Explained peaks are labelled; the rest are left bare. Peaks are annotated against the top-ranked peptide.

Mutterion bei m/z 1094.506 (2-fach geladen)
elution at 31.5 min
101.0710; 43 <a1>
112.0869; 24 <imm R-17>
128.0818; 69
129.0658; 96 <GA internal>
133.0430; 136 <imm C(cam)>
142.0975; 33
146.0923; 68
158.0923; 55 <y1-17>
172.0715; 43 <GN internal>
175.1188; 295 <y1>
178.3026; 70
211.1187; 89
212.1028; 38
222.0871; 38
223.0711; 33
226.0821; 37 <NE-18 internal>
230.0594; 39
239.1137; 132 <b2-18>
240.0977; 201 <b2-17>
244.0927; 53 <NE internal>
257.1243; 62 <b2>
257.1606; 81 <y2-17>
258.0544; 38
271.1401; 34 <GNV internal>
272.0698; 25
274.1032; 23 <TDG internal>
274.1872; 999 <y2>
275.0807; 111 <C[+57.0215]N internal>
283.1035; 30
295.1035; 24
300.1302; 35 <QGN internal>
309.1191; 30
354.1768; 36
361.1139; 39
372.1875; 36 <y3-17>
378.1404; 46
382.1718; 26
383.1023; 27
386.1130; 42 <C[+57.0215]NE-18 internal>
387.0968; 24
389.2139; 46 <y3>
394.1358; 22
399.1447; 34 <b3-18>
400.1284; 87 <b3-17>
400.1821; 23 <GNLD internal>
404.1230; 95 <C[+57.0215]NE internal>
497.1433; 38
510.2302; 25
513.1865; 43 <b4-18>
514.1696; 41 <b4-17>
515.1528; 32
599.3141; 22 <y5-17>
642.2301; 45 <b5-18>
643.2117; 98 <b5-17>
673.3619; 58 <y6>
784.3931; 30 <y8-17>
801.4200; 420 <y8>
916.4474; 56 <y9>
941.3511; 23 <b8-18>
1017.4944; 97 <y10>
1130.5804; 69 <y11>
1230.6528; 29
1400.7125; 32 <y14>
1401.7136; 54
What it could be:
1) QQC[+57.0215]NEQGNVITDGAGNLDVR (99%)
Molecular formula: C86H142N30O35S
Monoisotopic mass: 2186.9975 Da
Explained intensity: 79%
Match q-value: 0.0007
Source protein: Peptidase S1 domain-containing protein (O3P69_016457, A0AAW0TGC7)
Measured neutral mass: 2186.997 Da
Residues the ladder does not order: C3-Q6, G7-V9, G13-A14, G15-L17

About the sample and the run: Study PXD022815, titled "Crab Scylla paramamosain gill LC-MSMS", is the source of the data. Taxonomy: Scylla paramamosain. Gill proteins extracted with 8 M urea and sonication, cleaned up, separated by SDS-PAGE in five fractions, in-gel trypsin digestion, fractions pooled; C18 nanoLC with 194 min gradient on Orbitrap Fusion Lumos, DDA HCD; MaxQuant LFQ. The protein sample was treated with trypsin for digestion. Recorded with HCD fragmentation (instrument: Orbitrap Fusion Lumos).